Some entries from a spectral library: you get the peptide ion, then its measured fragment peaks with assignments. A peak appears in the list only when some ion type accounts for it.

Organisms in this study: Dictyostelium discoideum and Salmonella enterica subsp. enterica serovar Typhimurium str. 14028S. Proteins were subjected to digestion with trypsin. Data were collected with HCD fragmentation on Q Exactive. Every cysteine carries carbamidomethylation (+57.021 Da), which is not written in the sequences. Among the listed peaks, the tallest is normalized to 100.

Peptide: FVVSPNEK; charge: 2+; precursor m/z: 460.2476
[
102.055 <3> E immonium
120.081 <100> F immonium
129.102 <10> y1-H2O
130.086 <5> y1-NH3
147.113 <5> y1
159.112 <2> internal VS-CO
187.107 <3> internal VS
212.103 <7> internal PN
219.149 <99> a2
247.144 <31> b2
258.145 <5> y2-H2O
276.154 <5> y2
341.145 <13> internal PNE
390.198 <5> y3
428.177 <5> internal SPNE
469.240 <3> y4-H2O
470.224 <5> y4-NH3
487.250 <54> y4
556.270 <3> y5-H2O
574.282 <29> y5
655.341 <7> y6-H2O
656.330 <2> y6-NH3
673.350 <63> y6
772.418 <8> y7
]
Probability: 99%